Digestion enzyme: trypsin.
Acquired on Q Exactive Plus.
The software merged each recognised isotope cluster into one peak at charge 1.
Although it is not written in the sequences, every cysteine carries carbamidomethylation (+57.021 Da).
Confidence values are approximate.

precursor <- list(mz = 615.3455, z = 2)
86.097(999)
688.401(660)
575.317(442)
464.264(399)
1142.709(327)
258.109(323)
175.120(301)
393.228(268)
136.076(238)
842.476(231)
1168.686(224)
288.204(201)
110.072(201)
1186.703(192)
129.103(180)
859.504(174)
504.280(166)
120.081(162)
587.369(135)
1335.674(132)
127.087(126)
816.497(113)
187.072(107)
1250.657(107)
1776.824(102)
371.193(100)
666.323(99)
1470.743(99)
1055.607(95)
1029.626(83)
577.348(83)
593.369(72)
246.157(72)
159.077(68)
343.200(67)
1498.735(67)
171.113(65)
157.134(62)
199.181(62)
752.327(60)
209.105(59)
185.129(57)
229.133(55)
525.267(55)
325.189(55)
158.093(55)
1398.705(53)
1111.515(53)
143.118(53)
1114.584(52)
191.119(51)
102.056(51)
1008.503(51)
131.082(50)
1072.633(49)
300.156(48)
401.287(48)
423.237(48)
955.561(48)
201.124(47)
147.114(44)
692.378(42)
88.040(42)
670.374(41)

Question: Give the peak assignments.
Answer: 175.120: y1, 288.204: y2, 504.280: y4, 575.317: y5, 688.401: y6, 859.504: y7, 187.072: b2, 258.109: b3, 371.193: b4, 158.093: y1-NH3, 842.476: y7-NH3, 955.561: y8-NH3, 525.267: b5-NH3, 159.077: a2, 343.200: a4, 157.134: internal-AL-CO, 185.129: internal-AL, 300.156: internal-DAL, 86.097: immonium L/I, 88.040: immonium D, 102.056: immonium E

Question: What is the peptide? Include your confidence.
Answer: ADALK[+43.0058]LASELR (confidence 90%)

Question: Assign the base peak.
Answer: m/z 86.097 represents immonium L/I, namely the immonium ion of leucine or isoleucine.

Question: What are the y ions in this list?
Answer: y1, y2, y4, y5, y6 and y7.

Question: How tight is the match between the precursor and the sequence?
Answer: The calculated m/z equals 615.3461; accordingly, the error equals -0.9 ppm.